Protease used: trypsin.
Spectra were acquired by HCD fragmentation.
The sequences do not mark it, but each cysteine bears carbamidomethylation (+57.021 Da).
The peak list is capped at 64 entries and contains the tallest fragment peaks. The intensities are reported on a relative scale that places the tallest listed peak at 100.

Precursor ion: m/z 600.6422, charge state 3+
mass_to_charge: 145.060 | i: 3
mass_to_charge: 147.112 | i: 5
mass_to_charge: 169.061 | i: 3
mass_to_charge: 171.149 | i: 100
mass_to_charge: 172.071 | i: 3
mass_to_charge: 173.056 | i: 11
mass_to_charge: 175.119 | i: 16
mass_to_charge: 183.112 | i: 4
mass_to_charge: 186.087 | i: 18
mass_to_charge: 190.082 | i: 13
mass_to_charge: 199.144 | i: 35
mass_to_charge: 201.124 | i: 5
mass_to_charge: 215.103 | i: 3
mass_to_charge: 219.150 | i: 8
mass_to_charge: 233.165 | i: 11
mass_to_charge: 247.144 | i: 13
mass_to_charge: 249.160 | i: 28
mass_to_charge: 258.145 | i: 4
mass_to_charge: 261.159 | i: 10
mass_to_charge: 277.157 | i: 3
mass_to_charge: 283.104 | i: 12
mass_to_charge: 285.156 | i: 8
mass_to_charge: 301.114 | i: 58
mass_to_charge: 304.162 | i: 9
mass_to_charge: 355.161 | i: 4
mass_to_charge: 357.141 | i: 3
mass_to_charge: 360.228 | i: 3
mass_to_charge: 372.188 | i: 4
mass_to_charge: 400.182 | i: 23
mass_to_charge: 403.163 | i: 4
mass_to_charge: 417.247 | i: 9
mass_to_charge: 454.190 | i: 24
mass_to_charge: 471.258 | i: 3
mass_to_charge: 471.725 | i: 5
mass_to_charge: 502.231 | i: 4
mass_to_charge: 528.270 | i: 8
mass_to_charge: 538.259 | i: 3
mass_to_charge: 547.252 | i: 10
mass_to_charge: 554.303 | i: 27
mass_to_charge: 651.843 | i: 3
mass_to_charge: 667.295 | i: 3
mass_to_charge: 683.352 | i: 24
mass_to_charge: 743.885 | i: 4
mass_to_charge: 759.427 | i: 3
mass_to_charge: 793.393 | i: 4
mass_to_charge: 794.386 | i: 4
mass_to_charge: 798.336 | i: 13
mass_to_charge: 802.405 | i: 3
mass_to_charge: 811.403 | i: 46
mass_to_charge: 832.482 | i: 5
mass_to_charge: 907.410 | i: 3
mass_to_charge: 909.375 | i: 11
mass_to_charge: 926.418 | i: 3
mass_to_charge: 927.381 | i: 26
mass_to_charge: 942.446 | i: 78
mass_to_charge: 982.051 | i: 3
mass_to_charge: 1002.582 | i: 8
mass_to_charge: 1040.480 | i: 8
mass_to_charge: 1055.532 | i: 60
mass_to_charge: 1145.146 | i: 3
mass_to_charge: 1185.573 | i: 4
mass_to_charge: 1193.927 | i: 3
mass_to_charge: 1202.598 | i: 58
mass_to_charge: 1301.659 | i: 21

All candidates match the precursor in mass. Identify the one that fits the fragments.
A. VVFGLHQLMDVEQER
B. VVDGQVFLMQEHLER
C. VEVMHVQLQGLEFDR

B fits best. b and y ions matched to peaks: 3 for A, 14 for B and 1 for C.

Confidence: 99%
Peaks accounted for: 145.060 internal DG-CO | 171.149 a2 | 173.056 internal DG | 175.119 y1 | 186.087 internal GQ | 199.144 b2 | 215.103 internal VD | 219.150 internal VF-CO | 233.165 internal FL-CO | 247.144 internal VF | 261.159 internal FL | 285.156 internal GQV | 301.114 internal DGQ | 304.162 y2 | 360.228 internal VFL | 400.182 internal VDGQ | 417.247 y3 | 471.725 y7++ | 502.231 internal LMQE | 528.270 y8++ | 554.303 y4 | 683.352 y5 | 743.885 y12++ | 793.393 y6-H2O | 794.386 y6-NH3 | 811.403 y6 | 942.446 y7 | 1055.532 y8 | 1185.573 y9-NH3 | 1202.598 y9 | 1301.659 y10